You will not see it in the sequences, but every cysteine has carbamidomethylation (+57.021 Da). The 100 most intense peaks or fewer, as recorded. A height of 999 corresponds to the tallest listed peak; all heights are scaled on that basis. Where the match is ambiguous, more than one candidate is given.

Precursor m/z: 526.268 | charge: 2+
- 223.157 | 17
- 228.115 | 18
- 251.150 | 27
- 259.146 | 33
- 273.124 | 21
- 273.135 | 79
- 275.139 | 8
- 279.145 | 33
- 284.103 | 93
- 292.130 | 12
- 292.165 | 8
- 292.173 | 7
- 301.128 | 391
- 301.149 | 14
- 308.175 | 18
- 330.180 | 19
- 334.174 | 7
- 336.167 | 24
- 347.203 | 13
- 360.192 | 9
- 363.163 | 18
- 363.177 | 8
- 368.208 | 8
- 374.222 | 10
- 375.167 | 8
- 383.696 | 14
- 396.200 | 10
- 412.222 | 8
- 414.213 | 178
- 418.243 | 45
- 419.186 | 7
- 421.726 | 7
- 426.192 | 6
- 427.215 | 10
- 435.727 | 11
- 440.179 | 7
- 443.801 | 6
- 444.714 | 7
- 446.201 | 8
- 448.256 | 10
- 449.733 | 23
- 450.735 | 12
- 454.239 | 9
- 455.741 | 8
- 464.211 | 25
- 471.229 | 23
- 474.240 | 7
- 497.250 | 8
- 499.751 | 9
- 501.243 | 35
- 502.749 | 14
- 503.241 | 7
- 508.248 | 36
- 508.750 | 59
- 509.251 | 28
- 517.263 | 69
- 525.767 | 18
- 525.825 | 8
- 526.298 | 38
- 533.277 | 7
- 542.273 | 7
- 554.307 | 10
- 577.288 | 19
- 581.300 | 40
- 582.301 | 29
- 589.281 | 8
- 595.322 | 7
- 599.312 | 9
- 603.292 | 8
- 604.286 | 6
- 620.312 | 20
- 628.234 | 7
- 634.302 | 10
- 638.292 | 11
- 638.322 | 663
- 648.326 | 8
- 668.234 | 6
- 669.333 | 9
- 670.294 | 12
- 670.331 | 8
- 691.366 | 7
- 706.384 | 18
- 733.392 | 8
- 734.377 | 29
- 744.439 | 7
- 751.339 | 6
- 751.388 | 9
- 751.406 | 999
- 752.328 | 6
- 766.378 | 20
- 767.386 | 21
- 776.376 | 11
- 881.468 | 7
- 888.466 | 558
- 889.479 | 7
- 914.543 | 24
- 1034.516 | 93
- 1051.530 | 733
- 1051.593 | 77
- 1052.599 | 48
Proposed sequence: YHLGYAATR
Confidence: confident
Chemical formula: C48H70N14O13
Calculated monoisotopic mass: 1050.5247 Da
Source protein: oxoglutarate dehydrogenase (succinyl-transferring) (Amuc_1693, B2UM67)
Organism: Akkermansia muciniphila
Peak identities: 251.150 int HL, 273.135 a2, 292.130 int GYA, 301.128 b2, 330.180 y3-NH3, 334.174 int LGY, 347.203 y3, 363.163 int GYAA, 396.200 b3-H2O, 414.213 b3, 418.243 y4, 435.727 y8-H2O^2+, 471.229 b4, 517.263 precursor-H2O^2+, 581.300 y5, 582.301 y5 isotope, 620.312 y6-H2O, 634.302 b5, 638.322 y6, 733.392 y7-H2O, 734.377 y7-NH3, 751.406 y7, 776.376 b7, 888.466 y8, 1051.530 precursor

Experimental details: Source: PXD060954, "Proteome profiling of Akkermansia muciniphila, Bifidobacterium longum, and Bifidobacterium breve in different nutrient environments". The sample comes from Akkermansia muciniphila ATCC BAA-835. The sample: strain: ATCC BAA-835; treatment: monoculture; medium: BHI base medium; material: cell pellet; time: 24 h. Digested with trypsin. Measurements were performed with timsTOF Pro as the instrument.